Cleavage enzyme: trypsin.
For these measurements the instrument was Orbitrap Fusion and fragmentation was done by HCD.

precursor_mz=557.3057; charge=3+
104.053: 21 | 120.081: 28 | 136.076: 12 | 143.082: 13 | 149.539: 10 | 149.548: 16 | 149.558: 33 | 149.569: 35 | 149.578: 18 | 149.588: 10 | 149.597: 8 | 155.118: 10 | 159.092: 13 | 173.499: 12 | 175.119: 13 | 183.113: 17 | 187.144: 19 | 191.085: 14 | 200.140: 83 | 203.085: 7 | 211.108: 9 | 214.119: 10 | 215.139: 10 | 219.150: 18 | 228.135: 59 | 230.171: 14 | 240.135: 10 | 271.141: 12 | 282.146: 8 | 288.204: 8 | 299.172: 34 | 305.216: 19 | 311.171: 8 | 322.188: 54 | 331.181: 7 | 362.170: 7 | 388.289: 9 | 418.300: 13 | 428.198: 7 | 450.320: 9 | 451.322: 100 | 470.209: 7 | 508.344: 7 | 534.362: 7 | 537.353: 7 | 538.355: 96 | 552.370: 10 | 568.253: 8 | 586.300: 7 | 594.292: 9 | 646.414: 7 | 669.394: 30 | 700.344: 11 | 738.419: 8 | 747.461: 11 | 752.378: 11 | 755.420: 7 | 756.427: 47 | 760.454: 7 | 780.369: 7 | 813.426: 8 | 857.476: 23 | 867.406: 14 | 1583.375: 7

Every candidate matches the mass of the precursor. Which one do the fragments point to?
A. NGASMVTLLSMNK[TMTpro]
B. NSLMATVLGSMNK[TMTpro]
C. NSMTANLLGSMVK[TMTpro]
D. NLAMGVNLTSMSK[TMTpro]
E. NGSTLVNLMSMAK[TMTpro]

Choice D (NLAMGVNLTSMSK[TMTpro]).

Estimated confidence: firm, 99%
Matched peaks:
mz,ion
451.32,y1
538.36,y2
200.14,a2
228.14,b2
756.43,y4
299.17,b3
669.39,y3
857.48,y5
104.05,Imm-M
305.22,tag ion
187.14,int LT-CO
271.14,int GVN
700.34,b7
215.14,int LT
214.12,int VN
211.11,b2-NH3
282.15,b3-NH3
738.42,y4-H2O
813.43,b8
586.30,b6
470.21,b5-NH3
203.09,int AM